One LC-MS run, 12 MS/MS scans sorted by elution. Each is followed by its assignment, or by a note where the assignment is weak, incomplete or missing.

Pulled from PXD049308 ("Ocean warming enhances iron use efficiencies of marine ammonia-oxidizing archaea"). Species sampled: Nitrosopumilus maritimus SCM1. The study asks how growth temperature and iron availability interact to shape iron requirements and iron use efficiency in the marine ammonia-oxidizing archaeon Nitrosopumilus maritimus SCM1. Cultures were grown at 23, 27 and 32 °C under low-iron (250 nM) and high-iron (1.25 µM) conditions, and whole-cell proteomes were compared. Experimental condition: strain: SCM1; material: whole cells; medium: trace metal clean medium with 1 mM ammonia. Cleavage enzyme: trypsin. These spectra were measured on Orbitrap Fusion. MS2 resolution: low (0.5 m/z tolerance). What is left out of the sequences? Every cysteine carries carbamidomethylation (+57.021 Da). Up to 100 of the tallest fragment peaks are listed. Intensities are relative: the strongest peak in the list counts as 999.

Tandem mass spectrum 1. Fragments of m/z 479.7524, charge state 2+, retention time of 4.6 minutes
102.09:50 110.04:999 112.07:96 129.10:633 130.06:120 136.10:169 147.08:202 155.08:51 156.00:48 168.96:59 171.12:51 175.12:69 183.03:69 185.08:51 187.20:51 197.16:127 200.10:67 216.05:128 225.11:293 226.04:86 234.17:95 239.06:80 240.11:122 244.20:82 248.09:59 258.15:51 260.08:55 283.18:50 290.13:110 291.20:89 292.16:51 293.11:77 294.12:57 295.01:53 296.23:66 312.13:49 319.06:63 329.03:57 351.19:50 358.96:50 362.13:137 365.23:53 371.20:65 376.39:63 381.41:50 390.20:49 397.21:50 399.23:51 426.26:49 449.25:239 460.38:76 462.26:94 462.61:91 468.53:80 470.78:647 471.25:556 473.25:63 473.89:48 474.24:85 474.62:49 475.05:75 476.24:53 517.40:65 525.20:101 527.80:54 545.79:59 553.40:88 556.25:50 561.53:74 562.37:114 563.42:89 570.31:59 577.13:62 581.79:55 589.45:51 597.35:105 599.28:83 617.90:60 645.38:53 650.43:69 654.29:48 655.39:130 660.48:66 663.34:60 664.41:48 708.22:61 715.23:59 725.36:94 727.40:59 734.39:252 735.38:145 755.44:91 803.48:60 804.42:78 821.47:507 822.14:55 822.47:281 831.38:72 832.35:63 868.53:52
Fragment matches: y1 +K = 147.08; y2 +S = 234.17; y3 +G = 291.20; y4 +A = 362.13; y5 +S = 449.25; y6 +L = 562.37; y7 +T = 663.34; y8 +A = 734.39; y9 +S = 821.47; b2 +HS = 225.11; b3 +A = 296.23; b4 +T = 397.21; b6 +LS = 597.35; b8 +AG = 725.36; y1-H2O = 129.10; y7-H2O = 645.38; y9-H2O = 803.48; y9-NH3 = 804.42; b7-H2O = 650.43; a2 = 197.16; parent-H2O 2+ = 470.78; y8 isotope = 735.38
Interpretation: HSATLSAGSK
Estimated confidence: secure
Calculated monoisotopic mass: 957.4880 Da
Bond coverage: 9 of 9
Source protein: Tryptophan synthase beta chain (trpB, A9A2A0)
Precursor neutral mass: 957.490 Da

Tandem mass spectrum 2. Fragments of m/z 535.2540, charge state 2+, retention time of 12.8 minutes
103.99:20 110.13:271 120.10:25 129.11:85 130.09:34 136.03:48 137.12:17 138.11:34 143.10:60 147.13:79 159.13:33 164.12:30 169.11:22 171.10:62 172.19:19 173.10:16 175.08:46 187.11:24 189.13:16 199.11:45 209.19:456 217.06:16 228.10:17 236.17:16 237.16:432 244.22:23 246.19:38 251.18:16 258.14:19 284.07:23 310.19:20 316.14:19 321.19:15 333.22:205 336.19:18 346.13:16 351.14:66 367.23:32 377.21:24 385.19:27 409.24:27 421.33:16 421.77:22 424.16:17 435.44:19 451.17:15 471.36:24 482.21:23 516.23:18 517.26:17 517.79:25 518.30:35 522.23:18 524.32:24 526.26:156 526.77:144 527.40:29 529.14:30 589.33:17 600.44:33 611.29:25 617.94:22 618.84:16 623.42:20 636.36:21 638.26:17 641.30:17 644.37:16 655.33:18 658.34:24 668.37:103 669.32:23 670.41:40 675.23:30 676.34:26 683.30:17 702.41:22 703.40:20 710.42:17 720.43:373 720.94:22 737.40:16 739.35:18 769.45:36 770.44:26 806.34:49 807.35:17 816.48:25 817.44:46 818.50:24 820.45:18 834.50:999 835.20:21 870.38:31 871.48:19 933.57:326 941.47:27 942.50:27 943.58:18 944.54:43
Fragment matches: y1 +K = 147.13; y2 +V = 246.19; y3 +M = 377.21; y4 +F = 524.32; y5 +S = 611.29; y6 +G = 668.37; y7 +T = 769.45; y9 +GD = 941.47; y1-H2O = 129.11; b2-NH3 = 169.11; b3-NH3 = 284.07; b6-NH3 = 529.14; b7-H2O = 675.23; b8-H2O = 806.34; parent-H2O 2+ = 526.26; immonium F = 120.10; y6 isotope = 669.32
Interpretation: QGDTGSFMVK
Estimated confidence: probable
Calculated monoisotopic mass: 1068.4910 Da
Bond coverage: 8 of 9
Source protein: ABC3 transporter permease protein domain-containing protein (Nmar_1714, A9A2T3)
Precursor neutral mass: 1068.493 Da

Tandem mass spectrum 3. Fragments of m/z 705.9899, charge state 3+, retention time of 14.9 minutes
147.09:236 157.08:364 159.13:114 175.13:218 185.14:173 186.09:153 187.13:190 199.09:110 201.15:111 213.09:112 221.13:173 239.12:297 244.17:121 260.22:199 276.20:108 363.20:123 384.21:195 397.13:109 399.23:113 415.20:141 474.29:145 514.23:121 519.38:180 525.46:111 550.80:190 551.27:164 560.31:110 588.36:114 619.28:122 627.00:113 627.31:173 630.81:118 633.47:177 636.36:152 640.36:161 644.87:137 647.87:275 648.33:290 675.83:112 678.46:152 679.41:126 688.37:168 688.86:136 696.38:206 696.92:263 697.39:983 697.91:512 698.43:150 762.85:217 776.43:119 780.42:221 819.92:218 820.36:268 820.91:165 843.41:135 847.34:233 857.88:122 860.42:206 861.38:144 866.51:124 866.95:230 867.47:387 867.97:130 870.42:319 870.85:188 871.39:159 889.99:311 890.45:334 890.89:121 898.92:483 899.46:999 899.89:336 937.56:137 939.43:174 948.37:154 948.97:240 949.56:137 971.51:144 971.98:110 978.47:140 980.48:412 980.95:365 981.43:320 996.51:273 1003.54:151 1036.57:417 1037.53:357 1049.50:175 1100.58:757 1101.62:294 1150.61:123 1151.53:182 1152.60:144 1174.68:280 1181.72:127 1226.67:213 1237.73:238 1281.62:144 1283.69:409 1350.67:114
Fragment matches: y1 +K = 147.09; y6 = 776.43; y7 +A = 847.34; y9 +GV = 1003.54; y10 +P = 1100.58; y10 2+ = 550.80; y11 +H = 1237.73; y11 2+ = 619.28; y14 2+ +DTA = 762.85; y15 2+ +N = 819.92; y16 2+ +T = 870.42; y17 2+ +G = 898.92; y18 2+ +Y = 980.48; b2 +GV = 157.08; y3-H2O = 363.20; y10 isotope = 1101.62
Interpretation: GVYGTNDTAHPGVAYTMSM(+15.99)K
Estimated confidence: favoured
Other possibilities: GVYGTNDTAHPGVAYTM(+15.99)SMK, outside chance
The fragments leave the site open.
Source protein: Sulfate adenylyltransferase (sat, A9A541)
Precursor neutral mass: 2114.948 Da

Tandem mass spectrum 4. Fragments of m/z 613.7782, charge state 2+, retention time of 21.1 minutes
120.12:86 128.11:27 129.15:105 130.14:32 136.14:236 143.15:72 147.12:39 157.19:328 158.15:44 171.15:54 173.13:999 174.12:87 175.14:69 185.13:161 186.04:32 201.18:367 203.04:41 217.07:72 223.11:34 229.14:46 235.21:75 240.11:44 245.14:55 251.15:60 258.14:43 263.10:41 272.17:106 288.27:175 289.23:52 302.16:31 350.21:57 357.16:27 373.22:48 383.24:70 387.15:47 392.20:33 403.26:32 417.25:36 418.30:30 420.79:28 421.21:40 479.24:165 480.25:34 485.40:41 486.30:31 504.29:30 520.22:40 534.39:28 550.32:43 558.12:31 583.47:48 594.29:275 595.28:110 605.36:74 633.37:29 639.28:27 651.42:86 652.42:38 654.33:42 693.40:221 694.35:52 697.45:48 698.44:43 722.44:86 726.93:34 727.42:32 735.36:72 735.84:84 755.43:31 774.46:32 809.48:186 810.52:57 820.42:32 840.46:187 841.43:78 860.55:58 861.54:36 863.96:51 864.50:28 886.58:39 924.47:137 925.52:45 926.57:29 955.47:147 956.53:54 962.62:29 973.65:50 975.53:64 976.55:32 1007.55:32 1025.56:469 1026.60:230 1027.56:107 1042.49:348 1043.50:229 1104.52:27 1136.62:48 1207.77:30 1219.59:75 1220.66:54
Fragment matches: y1 +R = 175.14; y3 +GC = 392.20; y4 +S = 479.24; y5 +D = 594.29; y6 +V = 693.40; y7 +F = 840.46; y8 +D = 955.47; y9 +S = 1042.49; b2 +AL = 185.13; b3 +S = 272.17; b4 +D = 387.15; b5 +F = 534.39; b6 +V = 633.37; a9 = 864.50; a2 or y1-H2O = 157.19; immonium F = 120.12; y4 isotope = 480.25; y5 isotope = 595.28; y6 isotope = 694.35; y7 isotope = 841.43; y8 isotope = 956.53; y9 isotope = 1043.50
Interpretation: ALSDFVDSGCR
Estimated confidence: secure
Calculated monoisotopic mass: 1225.5397 Da
Bond coverage: 8 of 10
Source protein: Probable porphobilinogen deaminase (hemC, A9A1A1)
Precursor neutral mass: 1225.542 Da

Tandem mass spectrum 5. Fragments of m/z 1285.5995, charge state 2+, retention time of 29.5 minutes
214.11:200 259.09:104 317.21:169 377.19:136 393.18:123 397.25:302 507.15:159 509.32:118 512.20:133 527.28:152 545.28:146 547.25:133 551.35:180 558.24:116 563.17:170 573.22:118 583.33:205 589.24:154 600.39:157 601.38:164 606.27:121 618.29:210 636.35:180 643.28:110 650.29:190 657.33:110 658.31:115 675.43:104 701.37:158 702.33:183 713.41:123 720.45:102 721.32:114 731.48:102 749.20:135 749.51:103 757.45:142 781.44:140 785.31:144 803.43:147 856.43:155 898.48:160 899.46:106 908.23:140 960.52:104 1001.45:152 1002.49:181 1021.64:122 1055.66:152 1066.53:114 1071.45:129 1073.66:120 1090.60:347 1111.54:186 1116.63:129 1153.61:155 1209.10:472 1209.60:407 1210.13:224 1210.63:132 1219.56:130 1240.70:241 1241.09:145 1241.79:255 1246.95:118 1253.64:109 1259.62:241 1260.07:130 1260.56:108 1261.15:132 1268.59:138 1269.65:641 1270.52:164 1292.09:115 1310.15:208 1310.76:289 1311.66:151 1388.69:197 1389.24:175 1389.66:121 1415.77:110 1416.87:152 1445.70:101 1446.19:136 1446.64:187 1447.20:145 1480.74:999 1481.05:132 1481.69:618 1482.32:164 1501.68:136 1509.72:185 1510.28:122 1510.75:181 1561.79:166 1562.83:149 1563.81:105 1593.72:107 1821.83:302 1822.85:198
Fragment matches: y4 = 551.35; y5 +V = 650.29; y8 +YEE = 1071.45; y10 +PT = 1269.65; y12 +PN = 1480.74; y13 +L = 1593.72; y16 +GGN = 1821.83; b3 +STQ = 317.21; b6 +VGY = 636.35; b7 +I = 749.51; b11 = 1090.60; b6-H2O = 618.29; b7-H2O = 731.48; b10-NH3 = 960.52; b11-NH3 = 1073.66; y10 isotope = 1270.52; y16 isotope = 1822.85
Interpretation: STQVGYIGGNLPNPTYEEVCTDR
Estimated confidence: secure
Calculated monoisotopic mass: 2569.1755 Da
Bond coverage: 9 of 22
Source protein: Peptide methionine sulfoxide reductase MsrA (msrA, A9A3F9)
Precursor neutral mass: 2569.184 Da

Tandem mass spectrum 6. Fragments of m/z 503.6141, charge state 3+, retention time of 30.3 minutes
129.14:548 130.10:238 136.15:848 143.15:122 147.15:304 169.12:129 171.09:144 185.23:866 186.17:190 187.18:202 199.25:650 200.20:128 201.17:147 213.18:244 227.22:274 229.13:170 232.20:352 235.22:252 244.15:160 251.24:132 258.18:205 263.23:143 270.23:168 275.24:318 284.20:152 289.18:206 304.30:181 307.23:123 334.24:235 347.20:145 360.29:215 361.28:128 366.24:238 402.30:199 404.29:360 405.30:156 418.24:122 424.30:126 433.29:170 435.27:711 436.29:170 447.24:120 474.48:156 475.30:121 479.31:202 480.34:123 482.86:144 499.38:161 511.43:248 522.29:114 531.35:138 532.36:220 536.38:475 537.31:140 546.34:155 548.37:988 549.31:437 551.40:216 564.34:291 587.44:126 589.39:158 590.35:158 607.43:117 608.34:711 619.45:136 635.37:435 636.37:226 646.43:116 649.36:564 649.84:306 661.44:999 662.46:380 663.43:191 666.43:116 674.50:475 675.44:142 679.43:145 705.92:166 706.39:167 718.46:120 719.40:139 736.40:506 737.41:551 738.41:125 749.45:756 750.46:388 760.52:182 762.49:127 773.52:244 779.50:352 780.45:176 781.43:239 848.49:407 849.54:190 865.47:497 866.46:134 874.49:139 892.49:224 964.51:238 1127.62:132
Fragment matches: y1 +K = 147.15; y2 +Q = 275.24; y3 +C = 435.27; y4 +I = 548.37; y5 +L = 661.44; y6 +V = 760.52; y7 +N = 874.49; b2 +LH = 251.24; b3 +D = 366.24; b4 +I = 479.31; b5 +G = 536.38; b6 +V = 635.37; b7 +N = 749.45; b8 +V = 848.49; y1-H2O = 129.14; y2-NH3 = 258.18; y3-NH3 = 418.24; y4-NH3 = 531.35; y3 isotope = 436.29; b5 isotope = 537.31; y4 isotope = 549.31; b6 isotope = 636.37; y5 isotope = 662.46; b7 isotope = 750.46; b8 isotope = 849.54
Interpretation: LHDIGVNVLICQK
Estimated confidence: secure
Calculated monoisotopic mass: 1507.8181 Da
Bond coverage: 11 of 12
Source protein: Thermosome (Nmar_1577, A9A5Z5)
Precursor neutral mass: 1507.820 Da

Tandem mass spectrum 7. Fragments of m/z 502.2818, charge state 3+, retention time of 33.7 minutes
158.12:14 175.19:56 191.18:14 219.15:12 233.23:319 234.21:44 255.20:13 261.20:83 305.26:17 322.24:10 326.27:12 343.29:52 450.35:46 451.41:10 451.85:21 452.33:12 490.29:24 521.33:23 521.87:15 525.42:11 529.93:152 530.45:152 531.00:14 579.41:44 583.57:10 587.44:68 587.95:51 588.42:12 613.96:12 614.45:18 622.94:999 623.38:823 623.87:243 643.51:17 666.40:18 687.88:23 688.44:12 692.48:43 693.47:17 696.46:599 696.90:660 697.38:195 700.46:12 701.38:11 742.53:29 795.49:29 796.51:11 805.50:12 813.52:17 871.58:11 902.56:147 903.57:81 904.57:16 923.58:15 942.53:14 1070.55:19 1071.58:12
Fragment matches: y1 +R = 175.19; y3 +QF = 450.35; y4 +E = 579.41; y5 +L = 692.48; y6 +I = 805.50; y7 +P = 902.56; y7 2+ = 451.85; y8 2+ +R = 529.93; y9 2+ +D = 587.44; y10 2+ +A = 622.94; y11 2+ +F = 696.46; b2 +LF = 261.20; b6 = 700.46; b7 +I = 813.52; b7-H2O = 795.49; a2 = 233.23; y3 isotope = 451.41; y5 isotope = 693.47; y7 isotope = 903.57
Interpretation: LFADRPILEQFR
Estimated confidence: secure
Calculated monoisotopic mass: 1503.8198 Da
Bond coverage: 10 of 11
Source protein: Periplasmic ligand-binding sensor protein (Nmar_0363, A9A475)
Precursor neutral mass: 1503.824 Da

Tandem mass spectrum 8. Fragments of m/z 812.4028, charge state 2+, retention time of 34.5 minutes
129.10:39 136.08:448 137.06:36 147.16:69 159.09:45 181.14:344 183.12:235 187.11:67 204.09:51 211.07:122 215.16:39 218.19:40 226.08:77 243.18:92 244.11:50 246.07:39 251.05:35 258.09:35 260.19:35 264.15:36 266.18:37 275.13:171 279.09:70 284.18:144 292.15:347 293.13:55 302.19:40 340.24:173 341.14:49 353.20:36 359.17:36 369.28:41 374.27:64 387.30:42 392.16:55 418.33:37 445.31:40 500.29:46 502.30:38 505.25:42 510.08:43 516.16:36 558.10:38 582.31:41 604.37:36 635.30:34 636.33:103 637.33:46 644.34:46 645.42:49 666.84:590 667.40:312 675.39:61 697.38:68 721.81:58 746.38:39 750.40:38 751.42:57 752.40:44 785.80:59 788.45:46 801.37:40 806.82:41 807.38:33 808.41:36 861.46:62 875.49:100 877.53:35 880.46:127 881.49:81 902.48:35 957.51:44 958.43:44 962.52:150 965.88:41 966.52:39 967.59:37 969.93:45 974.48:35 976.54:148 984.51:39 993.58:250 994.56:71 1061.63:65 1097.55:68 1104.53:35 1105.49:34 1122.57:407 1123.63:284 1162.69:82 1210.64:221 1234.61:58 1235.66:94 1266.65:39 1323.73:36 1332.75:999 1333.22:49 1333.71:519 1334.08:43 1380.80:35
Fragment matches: y1 +K = 147.16; y2 +A = 218.19; y4 +SL = 418.33; y5 +S = 505.25; y6 +M = 636.33; y7 +D = 751.42; y8 +E = 880.46; y9 +L = 993.58; y10 +E = 1122.57; y11 +I = 1235.66; y12 +P = 1332.75; y12 2+ = 666.84; b2 +YQ = 292.15; b4 +PI = 502.30; y1-H2O = 129.10; y9-NH3 = 976.54; y10-H2O = 1104.53; b2-NH3 = 275.13; a2 = 264.15; y6 isotope = 637.33; y8 isotope = 881.49; y9 isotope = 994.56; y10 isotope = 1123.63
Interpretation: YQPIELEDMSSLAK
Estimated confidence: secure
Calculated monoisotopic mass: 1622.7862 Da
Bond coverage: 11 of 13
Source protein: Uncharacterized protein (Nmar_1419, A9A3Q3)
Precursor neutral mass: 1622.791 Da

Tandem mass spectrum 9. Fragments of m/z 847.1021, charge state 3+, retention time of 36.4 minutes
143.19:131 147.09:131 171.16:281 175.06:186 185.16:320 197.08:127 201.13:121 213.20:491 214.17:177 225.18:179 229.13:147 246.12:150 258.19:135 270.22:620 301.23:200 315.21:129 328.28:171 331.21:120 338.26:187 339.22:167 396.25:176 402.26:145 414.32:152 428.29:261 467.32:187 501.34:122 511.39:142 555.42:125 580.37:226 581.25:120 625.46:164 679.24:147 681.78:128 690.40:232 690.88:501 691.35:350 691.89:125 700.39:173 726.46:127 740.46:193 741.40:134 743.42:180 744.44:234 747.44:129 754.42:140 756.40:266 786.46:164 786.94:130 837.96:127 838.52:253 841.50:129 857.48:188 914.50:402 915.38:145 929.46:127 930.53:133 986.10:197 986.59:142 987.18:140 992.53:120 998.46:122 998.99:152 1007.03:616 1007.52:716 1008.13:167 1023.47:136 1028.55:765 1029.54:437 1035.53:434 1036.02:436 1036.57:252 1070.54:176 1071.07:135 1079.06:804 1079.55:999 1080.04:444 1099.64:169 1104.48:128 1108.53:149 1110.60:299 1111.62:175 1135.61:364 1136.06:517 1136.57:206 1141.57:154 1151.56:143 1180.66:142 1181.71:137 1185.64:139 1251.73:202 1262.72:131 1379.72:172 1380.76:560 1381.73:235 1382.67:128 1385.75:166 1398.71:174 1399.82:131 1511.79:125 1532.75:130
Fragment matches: y1 +R = 175.06; y2 +Y = 338.26; y3 +E = 467.32; y4 +L = 580.37; y5 +Y = 743.42; y6 +N = 857.48; y7 +G = 914.50; y8 +N = 1028.55; y9 +I = 1141.57; y12 +EDF = 1532.75; y17 2+ = 1007.03; y18 2+ +G = 1035.53; y19 2+ +S = 1079.06; y20 2+ +I = 1136.06; b2 +GL = 171.16; b3 +V = 270.22; b13 = 1251.73; b14 +F = 1398.71; b15 +I = 1511.79; b15 2+ = 756.40; b14-H2O = 1380.76; b15-H2O 2+ = 747.44; a2 = 143.19; y18 3+ or b14-H2O 2+ = 690.88; y7 isotope = 915.38; y8 isotope = 1029.54; b14-H2O isotope = 1381.73; b14 isotope = 1399.82
Interpretation: GLVISGPGPTKEDFINGNYLEYR
Estimated confidence: secure
Calculated monoisotopic mass: 2538.2755 Da
Bond coverage: 16 of 22
Source protein: Peptide chain release factor subunit 1 (prf1, A9A1E3)
Precursor neutral mass: 2538.284 Da

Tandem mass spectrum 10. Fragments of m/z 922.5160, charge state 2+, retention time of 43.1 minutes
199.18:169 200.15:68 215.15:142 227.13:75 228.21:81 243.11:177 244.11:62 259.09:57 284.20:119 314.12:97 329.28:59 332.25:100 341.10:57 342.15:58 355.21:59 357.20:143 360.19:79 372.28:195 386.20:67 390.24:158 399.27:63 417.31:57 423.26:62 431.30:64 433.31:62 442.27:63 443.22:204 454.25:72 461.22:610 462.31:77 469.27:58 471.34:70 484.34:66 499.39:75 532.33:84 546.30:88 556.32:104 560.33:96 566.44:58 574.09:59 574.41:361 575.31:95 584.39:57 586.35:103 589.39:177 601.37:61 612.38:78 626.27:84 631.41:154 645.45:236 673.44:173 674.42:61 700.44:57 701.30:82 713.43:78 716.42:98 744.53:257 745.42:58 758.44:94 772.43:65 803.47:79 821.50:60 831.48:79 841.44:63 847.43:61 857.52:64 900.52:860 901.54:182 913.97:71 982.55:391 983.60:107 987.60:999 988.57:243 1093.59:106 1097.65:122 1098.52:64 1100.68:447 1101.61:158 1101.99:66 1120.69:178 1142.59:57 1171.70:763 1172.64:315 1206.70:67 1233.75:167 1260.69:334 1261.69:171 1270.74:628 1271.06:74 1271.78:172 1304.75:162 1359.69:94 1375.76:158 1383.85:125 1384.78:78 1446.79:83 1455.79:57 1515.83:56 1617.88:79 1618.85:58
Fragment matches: y6 = 645.45; y7 +A = 716.42; y8 +S = 803.47; y9 +P = 900.52; y10 +S = 987.60; y11 +I = 1100.68; y12 +A = 1171.70; y12 2+ = 586.35; y13 +V = 1270.74; y14 +I = 1383.85; b2 +EI = 243.11; b3 +F = 390.24; b4 +A = 461.22; b6 +IV = 673.44; b7 +A = 744.53; b8 +I = 857.52; y3-H2O = 386.20; y4-H2O = 499.39; b3-H2O = 372.28; b4-H2O = 443.22; a2 = 215.15; a4 = 433.31; a5 = 546.30; b5-H2O or y5-H2O = 556.32; y5 or b5 = 574.41; b4 isotope = 462.31; b6 isotope = 674.42; b7 isotope = 745.42; y9 isotope = 901.54; y10 isotope = 988.57; y11 isotope = 1101.61; y12 isotope = 1172.64; y14 isotope = 1384.78
Interpretation: EIFAIVAISPSAAGLEQK
Estimated confidence: secure
Calculated monoisotopic mass: 1843.0091 Da
Bond coverage: 11 of 17
Source protein: Large ribosomal subunit protein uL3 (rpl3, A9A5J4)
Precursor neutral mass: 1843.017 Da

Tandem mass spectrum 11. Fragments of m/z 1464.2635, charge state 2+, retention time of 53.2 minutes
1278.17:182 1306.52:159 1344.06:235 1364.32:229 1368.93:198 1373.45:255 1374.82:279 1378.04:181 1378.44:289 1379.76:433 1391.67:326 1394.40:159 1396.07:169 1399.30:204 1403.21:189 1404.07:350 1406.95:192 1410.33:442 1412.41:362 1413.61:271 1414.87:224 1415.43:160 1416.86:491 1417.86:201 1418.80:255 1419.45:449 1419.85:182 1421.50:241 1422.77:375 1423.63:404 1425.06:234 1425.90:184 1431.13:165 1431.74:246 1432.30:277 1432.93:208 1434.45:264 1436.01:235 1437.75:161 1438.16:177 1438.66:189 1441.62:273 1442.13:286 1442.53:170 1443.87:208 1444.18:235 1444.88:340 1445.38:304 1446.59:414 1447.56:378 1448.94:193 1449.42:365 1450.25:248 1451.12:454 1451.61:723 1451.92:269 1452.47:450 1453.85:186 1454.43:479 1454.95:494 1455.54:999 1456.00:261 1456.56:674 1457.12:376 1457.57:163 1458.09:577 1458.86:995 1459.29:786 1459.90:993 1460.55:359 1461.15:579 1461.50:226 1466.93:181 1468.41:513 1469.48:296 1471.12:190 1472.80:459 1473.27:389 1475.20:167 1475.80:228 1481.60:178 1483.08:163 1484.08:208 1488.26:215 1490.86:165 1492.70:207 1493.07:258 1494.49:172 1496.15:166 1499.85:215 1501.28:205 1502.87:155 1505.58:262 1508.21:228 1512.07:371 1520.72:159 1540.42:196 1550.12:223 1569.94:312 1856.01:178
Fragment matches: b15 = 1454.43; parent-H2O 2+ = 1454.95
Interpretation: VSADITLTVTAPNGNVVSVDQVSPMLDGK
Estimated confidence: uncertain
Precursor neutral mass: 2926.512 Da

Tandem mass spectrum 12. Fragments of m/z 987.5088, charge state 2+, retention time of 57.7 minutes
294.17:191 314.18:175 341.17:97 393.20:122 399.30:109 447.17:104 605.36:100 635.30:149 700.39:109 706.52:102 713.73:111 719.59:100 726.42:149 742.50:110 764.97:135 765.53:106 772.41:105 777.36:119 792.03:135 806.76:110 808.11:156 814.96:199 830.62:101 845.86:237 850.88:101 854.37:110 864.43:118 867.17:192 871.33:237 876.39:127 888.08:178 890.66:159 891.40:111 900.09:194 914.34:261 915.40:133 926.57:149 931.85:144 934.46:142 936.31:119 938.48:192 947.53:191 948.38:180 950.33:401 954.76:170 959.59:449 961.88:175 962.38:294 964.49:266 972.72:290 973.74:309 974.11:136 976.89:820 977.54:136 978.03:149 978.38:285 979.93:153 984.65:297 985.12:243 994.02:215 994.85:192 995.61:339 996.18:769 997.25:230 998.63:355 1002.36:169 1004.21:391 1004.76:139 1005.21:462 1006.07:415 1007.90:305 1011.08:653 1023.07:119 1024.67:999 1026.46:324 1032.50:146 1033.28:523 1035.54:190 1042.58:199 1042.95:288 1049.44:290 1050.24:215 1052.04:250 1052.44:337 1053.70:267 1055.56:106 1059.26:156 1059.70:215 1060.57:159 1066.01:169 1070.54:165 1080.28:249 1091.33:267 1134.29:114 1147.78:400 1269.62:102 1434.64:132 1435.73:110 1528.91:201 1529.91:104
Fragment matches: y5 = 605.36; y13 = 1434.64; b3 +IEA = 314.18; b7 = 726.42; y6-H2O = 700.39; y7-NH3 = 772.41; b9-NH3 = 938.48; a4 = 399.30; parent-H2O 2+ = 978.38; y13 isotope = 1435.73
Interpretation: IEAILGENDVMAISEELK
Estimated confidence: probable
Calculated monoisotopic mass: 1973.0027 Da
Bond coverage: 4 of 17
Source protein: Nitrogen regulatory protein P-II (Nmar_0587, A9A354)
Precursor neutral mass: 1973.003 Da